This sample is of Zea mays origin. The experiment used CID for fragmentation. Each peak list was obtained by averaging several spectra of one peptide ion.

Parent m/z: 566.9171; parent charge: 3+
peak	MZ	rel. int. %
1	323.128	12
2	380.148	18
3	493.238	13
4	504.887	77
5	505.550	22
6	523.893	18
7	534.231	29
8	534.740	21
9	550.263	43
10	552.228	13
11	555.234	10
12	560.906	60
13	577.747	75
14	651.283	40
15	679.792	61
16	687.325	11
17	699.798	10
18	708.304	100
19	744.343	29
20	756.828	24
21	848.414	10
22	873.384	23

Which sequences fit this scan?
EGPGGFSGHEGHGGFGGR
ID confidence: secure, 99%

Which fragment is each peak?
ion	m/z
y5	493.238
y6	550.263
y7	687.325
y8	744.343
y9	873.384
y11++	534.231
y12++	577.747
y13++	651.283
y14++	679.792
y15++	708.304
y16++	756.828
y16+++	504.887
y17+++	523.893
y15-NH3++	699.798
b4-H2O	323.128
b5-H2O	380.148
prec-H2O+++	560.906
y11++ isotope	534.740